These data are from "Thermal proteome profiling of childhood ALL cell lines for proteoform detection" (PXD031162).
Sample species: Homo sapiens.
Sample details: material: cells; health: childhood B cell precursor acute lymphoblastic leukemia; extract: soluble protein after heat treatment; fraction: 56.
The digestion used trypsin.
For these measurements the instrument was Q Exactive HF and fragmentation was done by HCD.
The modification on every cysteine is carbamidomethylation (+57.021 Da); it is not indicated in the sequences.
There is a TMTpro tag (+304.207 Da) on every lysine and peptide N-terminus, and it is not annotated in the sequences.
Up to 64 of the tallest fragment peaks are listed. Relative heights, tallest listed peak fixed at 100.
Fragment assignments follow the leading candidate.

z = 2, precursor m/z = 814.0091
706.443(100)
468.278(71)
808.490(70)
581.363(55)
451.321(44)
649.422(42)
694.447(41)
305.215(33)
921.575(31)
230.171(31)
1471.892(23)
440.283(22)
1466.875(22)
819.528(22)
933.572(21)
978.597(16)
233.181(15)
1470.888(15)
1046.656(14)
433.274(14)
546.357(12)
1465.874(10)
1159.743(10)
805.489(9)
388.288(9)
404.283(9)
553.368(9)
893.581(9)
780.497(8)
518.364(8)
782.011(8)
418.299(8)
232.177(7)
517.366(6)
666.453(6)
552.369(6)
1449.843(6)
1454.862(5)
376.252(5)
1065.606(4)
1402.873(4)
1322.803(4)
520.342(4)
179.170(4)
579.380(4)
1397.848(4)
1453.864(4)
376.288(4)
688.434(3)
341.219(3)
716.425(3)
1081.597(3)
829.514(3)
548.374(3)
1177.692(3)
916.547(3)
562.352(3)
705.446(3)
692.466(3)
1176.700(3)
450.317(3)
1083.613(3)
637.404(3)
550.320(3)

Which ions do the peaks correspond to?
451.32 -> y1 +K, 552.37 -> y2 +T, 649.42 -> y3 +P, 706.44 -> y4 +G, 819.53 -> y5 +I, 933.57 -> y6 +N, 1046.66 -> y7 +L, 1159.74 -> y8 +L, 468.28 -> b1 +Y, 581.36 -> b2 +L, 694.45 -> b3 +L, 808.49 -> b4 +N, 921.58 -> b5 +I, 978.60 -> b6 +G, 1176.70 -> b8 +PT, 688.43 -> y4-18, 916.55 -> y6-17, 440.28 -> a1, 553.37 -> a2, 666.45 -> a3, 780.50 -> a4, 893.58 -> a5, 805.49 -> p-17^2, 341.22 -> LLN internal, 305.22 -> intact tag

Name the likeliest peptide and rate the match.
YLLNIGPTK (0.99)

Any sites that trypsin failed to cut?
No, none.